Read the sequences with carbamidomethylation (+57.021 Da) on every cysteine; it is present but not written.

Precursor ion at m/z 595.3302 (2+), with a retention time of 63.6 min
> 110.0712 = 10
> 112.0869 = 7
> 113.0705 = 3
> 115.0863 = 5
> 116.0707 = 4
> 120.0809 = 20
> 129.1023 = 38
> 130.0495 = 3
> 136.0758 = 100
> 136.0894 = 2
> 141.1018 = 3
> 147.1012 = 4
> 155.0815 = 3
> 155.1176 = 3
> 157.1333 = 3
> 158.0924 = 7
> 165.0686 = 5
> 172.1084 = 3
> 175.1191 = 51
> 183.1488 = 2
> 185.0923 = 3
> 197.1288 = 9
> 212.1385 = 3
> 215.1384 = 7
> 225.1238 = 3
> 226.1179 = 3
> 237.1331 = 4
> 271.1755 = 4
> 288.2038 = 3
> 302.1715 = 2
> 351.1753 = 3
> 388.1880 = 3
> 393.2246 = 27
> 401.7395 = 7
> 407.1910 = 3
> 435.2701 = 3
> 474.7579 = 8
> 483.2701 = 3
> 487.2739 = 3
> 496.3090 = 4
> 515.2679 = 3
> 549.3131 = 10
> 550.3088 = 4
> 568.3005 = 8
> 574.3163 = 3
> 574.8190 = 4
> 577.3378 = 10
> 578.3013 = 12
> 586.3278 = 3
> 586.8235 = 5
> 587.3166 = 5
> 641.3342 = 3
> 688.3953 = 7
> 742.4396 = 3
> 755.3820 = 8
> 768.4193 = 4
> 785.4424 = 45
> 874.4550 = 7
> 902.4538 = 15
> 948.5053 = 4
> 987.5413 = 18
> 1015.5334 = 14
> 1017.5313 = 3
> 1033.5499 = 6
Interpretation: (pyro)-QLYPRNFLR (confidence 0.99)
Modifications: cyclisation to pyroglutamate on the N-terminus
Elemental formula: C56H84N16O13
Calculated mass: 1188.6404 Da
Explained intensity: 68%
Protein: Large ribosomal subunit protein mL41 (MRPL41, Q8IXM3)
Residues: 129-137
Taxon: Homo sapiens
Measured neutral mass: 1188.646 Da
Peak annotations:
mz,ion
175.1191,y1
288.2038,y2
435.2701,y3
549.3131,y4
401.7395,y6++
483.2701,y7++
225.1238,b2
388.1880,b3
641.3342,b5
755.3820,b6
902.4538,b7
1015.5334,b8
158.0924,y1-NH3
271.1755,y2-NH3
688.3953,y5-NH3
785.4424,y6-NH3
393.2246,y6-NH3++
948.5053,y7-NH3
474.7579,y7-NH3++
197.1288,a2
874.4550,a7
987.5413,a8
586.3278,p-H2O++
586.8235,p-NH3++
112.0869,imm R-NH3
120.0809,imm F
136.0758,imm Y

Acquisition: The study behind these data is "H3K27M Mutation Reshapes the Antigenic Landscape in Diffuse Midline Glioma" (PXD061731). The sample analysed here came from Homo sapiens. The peptides were measured without protease digestion. Spectra from Orbitrap Exploris 480, fragmentation method HCD.